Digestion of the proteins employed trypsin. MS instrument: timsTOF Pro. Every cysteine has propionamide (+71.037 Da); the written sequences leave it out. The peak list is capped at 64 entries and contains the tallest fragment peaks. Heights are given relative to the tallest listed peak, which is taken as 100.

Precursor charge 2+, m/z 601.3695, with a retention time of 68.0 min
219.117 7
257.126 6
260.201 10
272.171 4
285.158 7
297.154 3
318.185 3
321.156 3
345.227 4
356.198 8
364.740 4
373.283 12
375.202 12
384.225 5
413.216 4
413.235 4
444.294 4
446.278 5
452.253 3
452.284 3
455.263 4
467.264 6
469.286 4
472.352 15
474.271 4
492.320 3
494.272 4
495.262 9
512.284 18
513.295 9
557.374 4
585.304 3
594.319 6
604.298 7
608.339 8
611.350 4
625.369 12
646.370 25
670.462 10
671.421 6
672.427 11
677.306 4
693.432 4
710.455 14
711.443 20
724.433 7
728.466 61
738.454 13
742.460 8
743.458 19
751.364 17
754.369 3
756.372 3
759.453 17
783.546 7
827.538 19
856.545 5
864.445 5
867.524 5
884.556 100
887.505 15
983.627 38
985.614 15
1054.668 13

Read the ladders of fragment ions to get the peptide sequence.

In neutral form, the 2+ precursor at m/z 601.3695 has a mass of 1200.724 Da.

The y ions, taken from the C-terminus, build up from water plus a proton (19.018):
y2 260.201: +241.183 = a gap, perhaps K + L/I
y3 373.283: +113.082 = L/I
y4 472.352: +99.069 = V
y6 728.466: +256.114 = a mass that would fit Q + Q
y7 827.538: +99.072 = V
y8 884.556: +57.018 = G
y9 983.627: +99.071 = V
y10 1054.668: +71.041 = A
What is left from the last y ion to MH+: 147.06 = F

The b-ion series, read from the N-terminus, with a start of 1.007 (one proton):
b2 219.117: +218.110 = a gap, perhaps A + F
b3 318.185: +99.068 = V
b4 375.202: +57.017 = G
b5 474.271: +99.069 = V

Putting the steps together: FAVGV<gap 256.114>VL<gap 241.183>. This is not a full sequence. Mass does not tell L from I, so L stands for either.

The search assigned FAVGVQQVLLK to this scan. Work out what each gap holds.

256.114 = QQ (calculated 256.117)
241.183 = LK (calculated 241.179)
Total: 1200.723 Da calculated, 1200.724 Da from the precursor.

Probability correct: 99%
Annotation:
ion	m/z
b2	219.12
QQ internal	257.13
y2	260.20
GVQ internal	285.16
b3	318.19
VQQ internal	356.20
y6²⁺	364.74
y3	373.28
b4	375.20
VGVQ internal	384.23
GVQQ internal	413.22
a5	446.28
VQQV internal	455.26
y4	472.35
b5	474.27
y9²⁺	492.32
b6-NH3	585.30
y6-NH3	711.44
y6	728.47
y7	827.54
y8-NH3	867.52
y8	884.56
y9	983.63
y10	1054.67